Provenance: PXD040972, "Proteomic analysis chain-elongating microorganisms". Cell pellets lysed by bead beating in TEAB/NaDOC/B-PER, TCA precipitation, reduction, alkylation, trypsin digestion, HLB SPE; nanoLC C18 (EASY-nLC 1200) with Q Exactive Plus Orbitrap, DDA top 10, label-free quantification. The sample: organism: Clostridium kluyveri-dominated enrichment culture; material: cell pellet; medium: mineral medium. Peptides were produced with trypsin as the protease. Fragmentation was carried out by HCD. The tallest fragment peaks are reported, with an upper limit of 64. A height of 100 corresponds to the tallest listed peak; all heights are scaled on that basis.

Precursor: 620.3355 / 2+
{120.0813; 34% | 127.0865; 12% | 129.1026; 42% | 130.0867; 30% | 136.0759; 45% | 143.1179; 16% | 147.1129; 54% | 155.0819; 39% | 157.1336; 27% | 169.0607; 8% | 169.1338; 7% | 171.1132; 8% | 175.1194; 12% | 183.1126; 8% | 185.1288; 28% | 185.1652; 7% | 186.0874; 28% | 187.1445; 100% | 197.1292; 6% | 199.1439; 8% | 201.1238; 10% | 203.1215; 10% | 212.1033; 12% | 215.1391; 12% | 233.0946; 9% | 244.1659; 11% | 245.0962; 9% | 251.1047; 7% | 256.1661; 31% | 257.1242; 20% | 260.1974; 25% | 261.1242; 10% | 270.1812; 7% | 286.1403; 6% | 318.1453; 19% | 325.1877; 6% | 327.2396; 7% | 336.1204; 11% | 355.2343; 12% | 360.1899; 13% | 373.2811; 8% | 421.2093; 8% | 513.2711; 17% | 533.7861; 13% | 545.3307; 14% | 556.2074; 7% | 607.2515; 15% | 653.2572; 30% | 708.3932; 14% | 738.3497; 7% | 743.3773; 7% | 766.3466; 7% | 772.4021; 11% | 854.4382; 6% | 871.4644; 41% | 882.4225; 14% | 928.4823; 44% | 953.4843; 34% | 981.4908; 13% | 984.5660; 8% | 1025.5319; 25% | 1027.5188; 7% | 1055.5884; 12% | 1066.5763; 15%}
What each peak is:
147.11: y_1 +K
260.20: y_2 +I
373.28: y_3 +I
545.33: y_5 +GD
708.39: y_6 +Y
871.46: y_7 +Y
928.48: y_8 +G
1025.53: y_9 +P
513.27: y_9 2+
215.14: b_2 +TL
129.10: y_1-H2O
130.09: y_1-NH3
854.44: y_7-NH3
197.13: b_2-H2O
187.14: a_2
286.14: internal-GDI
318.15: internal-PGY
336.12: internal-YGD
653.26: internal-PGYYGD
136.08: Y immonium
Proposed peptide: TLPGYYGDIIK [firm]
Mass error: +1.4 ppm; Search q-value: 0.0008; Neutral mass: 1238.656 Da